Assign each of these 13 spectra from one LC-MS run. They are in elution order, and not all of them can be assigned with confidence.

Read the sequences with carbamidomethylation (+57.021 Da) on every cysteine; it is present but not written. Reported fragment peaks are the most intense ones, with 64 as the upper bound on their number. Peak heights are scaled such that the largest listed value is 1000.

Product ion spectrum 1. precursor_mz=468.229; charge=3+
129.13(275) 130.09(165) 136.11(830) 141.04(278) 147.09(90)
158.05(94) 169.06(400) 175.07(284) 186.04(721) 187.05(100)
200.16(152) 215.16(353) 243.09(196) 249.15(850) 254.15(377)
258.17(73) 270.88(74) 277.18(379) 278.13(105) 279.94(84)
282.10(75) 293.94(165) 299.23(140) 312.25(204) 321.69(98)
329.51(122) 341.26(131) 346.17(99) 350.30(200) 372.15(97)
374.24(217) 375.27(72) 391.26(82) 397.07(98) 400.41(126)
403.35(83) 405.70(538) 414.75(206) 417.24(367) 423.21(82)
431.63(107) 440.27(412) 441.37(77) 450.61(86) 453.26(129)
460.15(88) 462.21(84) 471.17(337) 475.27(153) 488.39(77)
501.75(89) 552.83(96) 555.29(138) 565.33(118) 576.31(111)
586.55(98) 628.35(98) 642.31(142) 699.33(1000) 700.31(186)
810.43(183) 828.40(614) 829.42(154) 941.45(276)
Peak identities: 175.07 (y1) | 312.25 (y2) | 440.27 (y3) | 555.29 (y4) | 642.31 (y5) | 321.69 (y5++) | 699.33 (y6) | 350.30 (y6++) | 828.40 (y7) | 414.75 (y7++) | 277.18 (y7+++) | 941.45 (y8) | 471.17 (y8++) | 552.83 (y9++) | 186.04 (b2) | 299.23 (b3) | 462.21 (b4) | 423.21 (y3-NH3) | 169.06 (b2-NH3) | 282.10 (b3-NH3) | 158.05 (a2 or y1-NH3) | 136.11 (immonium Y) | 441.37 (y3 iso1) | 700.31 (y6 iso1) | 829.42 (y7 iso1)
Proposed peptides:
  ANLYLEGSDQHR, probability 0.99
Bonds covered: 10 of 11 | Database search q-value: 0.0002 | Order taken from the database: A1-N2

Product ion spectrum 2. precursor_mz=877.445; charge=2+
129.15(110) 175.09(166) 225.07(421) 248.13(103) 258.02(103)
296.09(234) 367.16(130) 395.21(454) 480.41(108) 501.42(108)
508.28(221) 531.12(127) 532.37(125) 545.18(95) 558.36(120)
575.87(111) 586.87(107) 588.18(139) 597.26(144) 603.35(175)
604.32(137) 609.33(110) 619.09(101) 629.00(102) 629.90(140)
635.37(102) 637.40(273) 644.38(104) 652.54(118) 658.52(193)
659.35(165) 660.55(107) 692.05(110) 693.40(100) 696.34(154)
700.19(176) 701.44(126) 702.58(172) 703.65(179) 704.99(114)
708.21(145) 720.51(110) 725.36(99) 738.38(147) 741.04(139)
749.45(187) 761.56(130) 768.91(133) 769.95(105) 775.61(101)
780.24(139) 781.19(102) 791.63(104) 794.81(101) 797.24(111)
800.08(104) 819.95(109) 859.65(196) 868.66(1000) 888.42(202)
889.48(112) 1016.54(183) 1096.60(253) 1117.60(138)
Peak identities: 175.09 (y1) | 532.37 (y5) | 603.35 (y6) | 888.42 (y9) | 1016.54 (y11) | 1117.60 (y12) | 225.07 (b2) | 296.09 (b3) | 395.21 (b4) | 508.28 (b5) | 637.40 (b6) | 738.38 (b7) | 367.16 (a4) | 609.33 (a6) | 480.41 (y10++ or a5) | 868.66 (precursor-H2O++) | 889.48 (y9 iso1)
Proposed peptides:
  HSAVIETGAGEVAGVNSR, probability 0.99
Bonds covered: 10 of 17 | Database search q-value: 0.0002 | Order taken from the database: H1-S2, G8-A9, G10-V12, G14-S17

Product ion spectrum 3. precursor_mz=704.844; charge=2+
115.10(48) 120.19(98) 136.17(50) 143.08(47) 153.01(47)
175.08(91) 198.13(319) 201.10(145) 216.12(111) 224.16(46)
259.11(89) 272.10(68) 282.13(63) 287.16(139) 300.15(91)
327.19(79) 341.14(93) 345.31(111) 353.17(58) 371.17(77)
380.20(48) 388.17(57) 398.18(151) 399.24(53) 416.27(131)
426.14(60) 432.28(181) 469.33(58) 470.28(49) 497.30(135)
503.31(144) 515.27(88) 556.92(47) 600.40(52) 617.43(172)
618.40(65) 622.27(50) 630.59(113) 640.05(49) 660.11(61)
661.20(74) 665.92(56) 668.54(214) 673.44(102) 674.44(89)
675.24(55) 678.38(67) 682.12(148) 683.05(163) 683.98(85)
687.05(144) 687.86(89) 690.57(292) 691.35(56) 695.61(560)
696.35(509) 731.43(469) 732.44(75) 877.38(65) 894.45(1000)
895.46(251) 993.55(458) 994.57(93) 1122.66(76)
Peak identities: 175.08 (y1) | 345.31 (y3) | 432.28 (y4) | 503.31 (y5) | 617.43 (y6) | 731.43 (y7) | 894.45 (y8) | 993.55 (y9) | 1122.66 (y10) | 216.12 (b3) | 287.16 (b4) | 416.27 (b5) | 515.27 (b6) | 678.38 (b7) | 327.19 (y3-H2O) | 600.40 (y6-NH3) | 877.38 (y8-NH3) | 198.13 (b3-H2O) | 398.18 (b5-H2O) | 497.30 (b6-H2O) | 259.11 (a4) | 388.17 (a5) | 695.61 (precursor-H2O++) | 136.17 (immonium Y) | 399.24 (b5-H2O iso1) | 618.40 (y6 iso1) | 732.44 (y7 iso1) | 895.46 (y8 iso1) | 994.57 (y9 iso1)
Proposed peptides:
  GSAAEVYNNASGLR, probability 0.99
Bonds covered: 10 of 13 | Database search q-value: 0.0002 | Order taken from the database: G1-A3, G12-L13

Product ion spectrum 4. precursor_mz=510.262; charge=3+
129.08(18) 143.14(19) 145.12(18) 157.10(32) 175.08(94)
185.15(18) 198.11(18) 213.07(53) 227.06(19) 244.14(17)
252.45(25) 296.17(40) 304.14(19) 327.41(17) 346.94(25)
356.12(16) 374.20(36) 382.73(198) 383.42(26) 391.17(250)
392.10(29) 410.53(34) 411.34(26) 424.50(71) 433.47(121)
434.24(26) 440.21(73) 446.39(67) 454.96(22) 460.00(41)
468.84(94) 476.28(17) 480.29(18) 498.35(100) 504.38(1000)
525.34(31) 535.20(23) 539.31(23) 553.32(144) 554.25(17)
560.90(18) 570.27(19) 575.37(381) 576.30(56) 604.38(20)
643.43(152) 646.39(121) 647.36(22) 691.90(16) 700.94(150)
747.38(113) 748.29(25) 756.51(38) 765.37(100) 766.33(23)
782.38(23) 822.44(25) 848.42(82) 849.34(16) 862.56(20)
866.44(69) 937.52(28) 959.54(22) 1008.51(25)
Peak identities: 175.08 (y1) | 391.17 (y3) | 575.37 (y5) | 646.39 (y6) | 747.38 (y7) | 959.54 (y9) | 643.43 (y12++) | 700.94 (y13++) | 244.14 (b2) | 570.27 (b5) | 782.38 (b7) | 157.10 (y1-H2O) | 440.21 (b4-NH3) | 553.32 (b5-NH3) | 765.37 (b7-NH3) | 382.73 (b7-H2O++) | 866.44 (b8-NH3) | 433.47 (b8-H2O++) | 468.84 (b9-H2O++) | 1008.51 (b10-NH3) | 604.38 (b12-H2O++) | 392.10 (y3 iso1) | 554.25 (b5-NH3 iso1) | 576.30 (y5 iso1) | 647.36 (y6 iso1) | 748.29 (y7 iso1) | 766.33 (b7-NH3 iso1)
Proposed peptides:
  QDGRLPDTAALSER, probability 0.99
Bonds covered: 8 of 13 | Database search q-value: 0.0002 | Order taken from the database: G3-L5, P6-D7, A10-L11, S12-E13

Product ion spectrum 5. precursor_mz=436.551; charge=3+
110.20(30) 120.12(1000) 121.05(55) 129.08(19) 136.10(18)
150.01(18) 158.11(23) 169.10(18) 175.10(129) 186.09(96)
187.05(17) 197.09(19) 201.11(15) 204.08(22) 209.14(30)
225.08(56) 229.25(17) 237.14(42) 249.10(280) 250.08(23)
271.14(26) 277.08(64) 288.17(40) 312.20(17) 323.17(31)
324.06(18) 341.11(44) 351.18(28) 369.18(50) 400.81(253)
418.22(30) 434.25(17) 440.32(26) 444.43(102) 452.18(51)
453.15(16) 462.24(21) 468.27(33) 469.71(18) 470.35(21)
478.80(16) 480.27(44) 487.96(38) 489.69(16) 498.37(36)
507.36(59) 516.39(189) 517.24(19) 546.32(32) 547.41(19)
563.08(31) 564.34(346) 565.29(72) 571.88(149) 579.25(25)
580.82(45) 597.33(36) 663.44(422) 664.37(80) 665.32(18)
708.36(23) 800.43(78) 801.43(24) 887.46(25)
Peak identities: 175.10 (y1) | 288.17 (y2) | 564.34 (y4) | 663.44 (y5) | 800.43 (y6) | 400.81 (y6++) | 887.46 (y7) | 444.43 (y7++) | 487.96 (y8++) | 516.39 (y9++) | 580.82 (y10++) | 277.08 (b2) | 158.11 (y1-NH3) | 271.14 (y2-NH3) | 418.22 (y3-NH3) | 546.32 (y4-H2O) | 571.88 (y10-H2O++) | 249.10 (a2) | 110.20 (immonium H) | 120.12 (immonium F) | 565.29 (y4 iso1) | 664.37 (y5 iso1) | 801.43 (y6 iso1)
Proposed peptides:
  FEGSSHVEFLR, probability 0.99
Bonds covered: 9 of 10 | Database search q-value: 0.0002 | Order taken from the database: E8-F9

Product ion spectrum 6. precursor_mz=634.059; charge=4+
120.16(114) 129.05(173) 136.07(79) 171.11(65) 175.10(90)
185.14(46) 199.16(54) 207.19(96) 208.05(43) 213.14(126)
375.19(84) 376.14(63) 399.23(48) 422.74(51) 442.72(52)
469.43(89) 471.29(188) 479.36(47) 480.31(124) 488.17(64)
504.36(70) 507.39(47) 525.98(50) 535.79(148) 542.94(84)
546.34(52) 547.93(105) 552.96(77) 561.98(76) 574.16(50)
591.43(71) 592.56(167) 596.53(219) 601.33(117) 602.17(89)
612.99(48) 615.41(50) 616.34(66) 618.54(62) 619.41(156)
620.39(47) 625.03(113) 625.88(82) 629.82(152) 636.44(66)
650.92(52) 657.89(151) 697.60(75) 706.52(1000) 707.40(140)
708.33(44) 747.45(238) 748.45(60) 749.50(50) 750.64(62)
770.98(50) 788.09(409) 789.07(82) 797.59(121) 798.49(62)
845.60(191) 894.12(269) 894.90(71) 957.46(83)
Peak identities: 175.10 (y1) | 797.59 (y6) | 542.94 (y9++) | 592.56 (y10++) | 657.89 (y11++) | 706.52 (y12++) | 788.09 (y13++) | 845.60 (y14++) | 894.12 (y15++) | 596.53 (y15+++) | 619.41 (b5) | 747.45 (b6) | 422.74 (b7++) | 480.31 (b8++) | 561.98 (b9++) | 616.34 (y5-H2O) | 471.29 (y12+++ or b8-H2O++) | 601.33 (b5-H2O or b10-H2O++) | 629.82 (precursor-H2O++++) | 136.07 (immonium Y) | 620.39 (b5 iso1) | 748.45 (b6 iso1) | 798.49 (y6 iso1)
Proposed peptides:
  ERYGLKPDYPMVAESYSESRR, probability 0.99
Bonds covered: 10 of 20 | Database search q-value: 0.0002 | Order taken from the database: E1-L5, A13-S15, Y16-R20

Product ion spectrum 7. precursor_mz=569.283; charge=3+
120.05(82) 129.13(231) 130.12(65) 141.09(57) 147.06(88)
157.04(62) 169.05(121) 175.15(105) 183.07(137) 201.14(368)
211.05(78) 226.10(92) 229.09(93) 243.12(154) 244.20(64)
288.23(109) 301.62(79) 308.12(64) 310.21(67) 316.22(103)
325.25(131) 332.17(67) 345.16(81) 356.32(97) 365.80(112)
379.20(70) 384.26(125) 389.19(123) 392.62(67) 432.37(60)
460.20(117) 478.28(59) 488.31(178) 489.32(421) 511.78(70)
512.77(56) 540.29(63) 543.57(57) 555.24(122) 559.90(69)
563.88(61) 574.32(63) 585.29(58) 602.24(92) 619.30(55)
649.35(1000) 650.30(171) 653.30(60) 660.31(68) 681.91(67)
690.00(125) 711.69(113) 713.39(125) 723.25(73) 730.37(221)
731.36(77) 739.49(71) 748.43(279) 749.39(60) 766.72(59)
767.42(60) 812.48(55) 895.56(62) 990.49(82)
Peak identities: 175.15 (y1) | 288.23 (y2) | 345.16 (y3) | 432.37 (y4) | 489.32 (y5) | 649.35 (y6) | 325.25 (y6++) | 748.43 (y7) | 990.49 (y9) | 739.49 (y14++) | 229.09 (b2) | 211.05 (b2-H2O) | 308.12 (b3-H2O) | 379.20 (b4-H2O) | 812.48 (b8-H2O) | 201.14 (a2) | 730.37 (y7-H2O or y14-H2O++) | 650.30 (y6 iso1) | 749.39 (y7 iso1)
Proposed peptides:
  EVPAYGVNQVCGSGLR, probability 0.99
Bonds covered: 9 of 15 | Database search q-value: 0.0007 | Order taken from the database: E1-V2, P3-V7, N8-Q9

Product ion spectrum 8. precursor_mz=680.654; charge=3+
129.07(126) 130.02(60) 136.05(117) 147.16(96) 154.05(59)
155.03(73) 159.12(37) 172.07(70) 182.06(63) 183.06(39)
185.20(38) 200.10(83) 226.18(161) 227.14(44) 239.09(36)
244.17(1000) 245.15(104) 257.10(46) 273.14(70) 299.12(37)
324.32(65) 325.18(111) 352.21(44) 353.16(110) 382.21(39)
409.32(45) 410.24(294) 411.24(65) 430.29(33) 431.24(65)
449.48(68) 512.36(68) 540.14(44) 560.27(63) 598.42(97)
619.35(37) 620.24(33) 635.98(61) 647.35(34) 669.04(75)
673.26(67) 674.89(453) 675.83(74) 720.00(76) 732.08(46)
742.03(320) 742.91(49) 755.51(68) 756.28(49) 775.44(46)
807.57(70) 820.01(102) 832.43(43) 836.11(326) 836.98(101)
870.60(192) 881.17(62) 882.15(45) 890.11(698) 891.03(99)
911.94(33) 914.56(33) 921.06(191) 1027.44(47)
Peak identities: 147.16 (y1) | 244.17 (y2) | 560.27 (y5) | 673.26 (y6) | 635.98 (y10++) | 742.03 (y12++) | 807.57 (y13++) | 836.11 (y14++) | 921.06 (y16++) | 200.10 (b2) | 257.10 (b3) | 226.18 (y2-H2O) | 182.06 (b2-H2O) | 239.09 (b3-H2O) | 352.21 (b4-H2O) | 353.16 (b4-NH3) | 409.32 (b5-H2O) | 410.24 (b5-NH3) | 890.11 (b16-H2O++) | 172.07 (a2) | 129.07 (y1-H2O or b3++) | 674.89 (precursor-H2O+++) | 136.05 (immonium Y) | 411.24 (b5-NH3 iso1)
Proposed peptides:
  QAGLGMPDRDYYLSNDPK, probability 0.50
  QAGLGMPDRDYYISNDPK, probability 0.50
The sequence fits with Ile and with Leu.

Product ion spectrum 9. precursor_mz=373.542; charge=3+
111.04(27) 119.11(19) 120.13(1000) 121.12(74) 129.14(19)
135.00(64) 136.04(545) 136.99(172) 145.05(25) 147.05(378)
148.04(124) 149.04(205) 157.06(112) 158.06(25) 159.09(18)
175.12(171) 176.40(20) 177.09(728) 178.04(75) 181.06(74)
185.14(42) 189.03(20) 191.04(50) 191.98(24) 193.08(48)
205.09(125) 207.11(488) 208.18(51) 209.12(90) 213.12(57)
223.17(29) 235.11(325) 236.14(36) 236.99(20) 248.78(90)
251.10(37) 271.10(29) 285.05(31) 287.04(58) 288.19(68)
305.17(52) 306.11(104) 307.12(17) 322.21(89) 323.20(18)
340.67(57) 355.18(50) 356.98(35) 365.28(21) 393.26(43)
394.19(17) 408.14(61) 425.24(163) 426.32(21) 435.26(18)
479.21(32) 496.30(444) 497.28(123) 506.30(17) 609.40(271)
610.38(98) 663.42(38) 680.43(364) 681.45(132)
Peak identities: 175.12 (y1) | 288.19 (y2) | 425.24 (y3) | 496.30 (y4) | 248.78 (y4++) | 609.40 (y5) | 305.17 (y5++) | 680.43 (y6) | 340.67 (y6++) | 205.09 (b2) | 157.06 (y1-H2O) | 663.42 (y6-NH3) | 177.09 (a2) | 120.13 (immonium F) | 136.04 (immonium Y) | 426.32 (y3 iso1) | 497.28 (y4 iso1) | 610.38 (y5 iso1) | 681.45 (y6 iso1)
Proposed peptides:
  GFAYAIAHIR, probability 0.99
Bonds covered: 7 of 9 | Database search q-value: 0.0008 | Order taken from the database: G1-F2, A3-Y4

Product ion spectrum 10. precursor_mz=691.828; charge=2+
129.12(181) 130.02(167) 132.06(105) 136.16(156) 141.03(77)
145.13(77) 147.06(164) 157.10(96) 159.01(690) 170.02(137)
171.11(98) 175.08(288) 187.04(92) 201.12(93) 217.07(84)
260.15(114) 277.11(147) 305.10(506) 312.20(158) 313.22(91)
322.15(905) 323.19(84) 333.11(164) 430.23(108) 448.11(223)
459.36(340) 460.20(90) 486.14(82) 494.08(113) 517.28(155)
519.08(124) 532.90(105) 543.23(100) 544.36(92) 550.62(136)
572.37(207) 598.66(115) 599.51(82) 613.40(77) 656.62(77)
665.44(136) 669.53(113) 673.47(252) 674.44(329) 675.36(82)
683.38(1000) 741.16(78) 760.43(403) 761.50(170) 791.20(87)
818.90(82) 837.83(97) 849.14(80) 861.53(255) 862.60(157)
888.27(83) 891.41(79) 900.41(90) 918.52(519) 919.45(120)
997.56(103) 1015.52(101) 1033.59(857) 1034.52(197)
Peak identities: 175.08 (y1) | 312.20 (y2) | 459.36 (y3) | 572.37 (y4) | 673.47 (y5) | 760.43 (y6) | 861.53 (y7) | 918.52 (y8) | 1033.59 (y9) | 517.28 (y9++) | 157.10 (y1-H2O) | 1015.52 (y9-H2O) | 322.15 (a2) | 136.16 (immonium Y) | 460.20 (y3 iso1) | 761.50 (y6 iso1) | 862.60 (y7 iso1) | 919.45 (y8 iso1) | 1034.52 (y9 iso1)
Proposed peptides:
  WYDGTSTLFHR, probability 0.99
Bonds covered: 9 of 10 | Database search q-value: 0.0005 | Order taken from the database: W1-Y2

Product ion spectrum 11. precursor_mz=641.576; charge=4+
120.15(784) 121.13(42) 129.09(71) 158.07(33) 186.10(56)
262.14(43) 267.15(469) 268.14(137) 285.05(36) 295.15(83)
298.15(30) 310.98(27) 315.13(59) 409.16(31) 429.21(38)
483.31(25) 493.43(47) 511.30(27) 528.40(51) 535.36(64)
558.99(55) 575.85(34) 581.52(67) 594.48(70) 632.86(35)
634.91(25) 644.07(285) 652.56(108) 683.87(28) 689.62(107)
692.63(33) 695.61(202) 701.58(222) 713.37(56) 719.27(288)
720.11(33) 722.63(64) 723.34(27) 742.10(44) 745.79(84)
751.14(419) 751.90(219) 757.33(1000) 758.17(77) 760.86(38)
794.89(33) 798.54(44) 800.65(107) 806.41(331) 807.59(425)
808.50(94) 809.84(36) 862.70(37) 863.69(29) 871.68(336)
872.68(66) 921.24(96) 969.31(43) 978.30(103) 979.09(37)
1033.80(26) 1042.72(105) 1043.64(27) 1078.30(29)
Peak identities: 535.36 (y4) | 644.07 (y11++) | 701.58 (y12++) | 751.14 (y13++) | 807.59 (y14++) | 871.68 (y15++) | 921.24 (y16++) | 978.30 (y17++) | 652.56 (y17+++) | 1042.72 (y18++) | 695.61 (y18+++) | 1078.30 (y19++) | 719.27 (y19+++) | 757.33 (y20+++) | 806.41 (y21+++) | 295.15 (b2) | 409.16 (b3) | 723.34 (b6) | 158.07 (y1-NH3) | 267.15 (a2) | 120.15 (immonium F)
Proposed peptides:
  FFNAENVKLVDVANNTHDGRFR, probability 0.99
Bonds covered: 12 of 21 | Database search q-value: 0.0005 | Order taken from the database: V12-D18, G19-R22

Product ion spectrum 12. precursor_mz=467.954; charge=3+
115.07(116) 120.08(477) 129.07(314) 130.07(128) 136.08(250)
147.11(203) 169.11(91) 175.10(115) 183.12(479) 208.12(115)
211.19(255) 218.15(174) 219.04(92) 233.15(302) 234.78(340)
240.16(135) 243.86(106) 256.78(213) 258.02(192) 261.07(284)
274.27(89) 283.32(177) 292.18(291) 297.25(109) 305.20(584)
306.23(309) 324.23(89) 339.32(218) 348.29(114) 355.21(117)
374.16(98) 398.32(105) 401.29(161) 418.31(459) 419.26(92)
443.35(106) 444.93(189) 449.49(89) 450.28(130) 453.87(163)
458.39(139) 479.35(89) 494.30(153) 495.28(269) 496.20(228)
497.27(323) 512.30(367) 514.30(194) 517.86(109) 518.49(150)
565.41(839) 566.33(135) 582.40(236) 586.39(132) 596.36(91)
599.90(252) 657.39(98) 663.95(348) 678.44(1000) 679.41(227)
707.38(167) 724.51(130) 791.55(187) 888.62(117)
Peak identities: 147.11 (y1) | 218.15 (y2) | 305.20 (y3) | 418.31 (y4) | 565.41 (y5) | 283.32 (y5++) | 678.44 (y6) | 791.55 (y7) | 888.62 (y8) | 444.93 (y8++) | 494.30 (y9++) | 208.12 (b4++) | 514.30 (b5) | 724.51 (b7) | 401.29 (y4-NH3) | 240.16 (b2-NH3) | 497.27 (b5-NH3) | 129.07 (y1-H2O or b2++) | 120.08 (immonium F) | 566.33 (y5 iso1) | 679.41 (y6 iso1)
Proposed peptides:
  QKSAVPIIFISAK, probability 0.99
Bonds covered: 9 of 12 | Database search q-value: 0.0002 | Order taken from the database: Q1-A4

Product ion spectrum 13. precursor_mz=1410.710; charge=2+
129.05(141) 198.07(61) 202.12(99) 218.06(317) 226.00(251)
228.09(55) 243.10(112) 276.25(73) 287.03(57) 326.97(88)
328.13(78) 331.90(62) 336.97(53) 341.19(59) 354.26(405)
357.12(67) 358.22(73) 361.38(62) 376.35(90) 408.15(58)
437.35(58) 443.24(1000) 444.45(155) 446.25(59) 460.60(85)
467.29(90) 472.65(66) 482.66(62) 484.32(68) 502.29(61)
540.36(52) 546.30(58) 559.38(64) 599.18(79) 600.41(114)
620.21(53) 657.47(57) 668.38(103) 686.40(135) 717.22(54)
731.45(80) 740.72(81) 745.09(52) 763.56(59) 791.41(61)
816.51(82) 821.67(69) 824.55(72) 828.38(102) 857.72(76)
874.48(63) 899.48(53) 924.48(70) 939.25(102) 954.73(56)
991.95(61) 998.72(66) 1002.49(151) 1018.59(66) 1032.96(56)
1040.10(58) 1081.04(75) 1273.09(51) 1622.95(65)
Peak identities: 218.06 (y2) | 443.24 (y4) | 599.18 (y6) | 686.40 (y7) | 828.38 (y9) | 899.48 (y10) | 998.72 (y11) | 1273.09 (y26++) | 446.25 (b4) | 874.48 (b8) | 1002.49 (b9) | 668.38 (y7-H2O)
Proposed peptides:
  FQLGEGIEKEASDFAAEVAAASGVPQKA, probability 0.99
Bonds covered: 11 of 27 | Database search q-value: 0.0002 | Order taken from the database: F1-Q2, L3-G4, E5-E8, E10-E17, G23-V24, P25-Q26, K27-A28

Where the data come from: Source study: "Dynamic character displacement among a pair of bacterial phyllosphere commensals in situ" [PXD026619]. The study covers Rhizobium sp. Leaf68 and Sphingomonas sp. Leaf257. Enzyme used for proteolysis: trypsin. Which instrument and fragmentation? Orbitrap Fusion and HCD. Expect fragment mass errors of up to 0.5 m/z.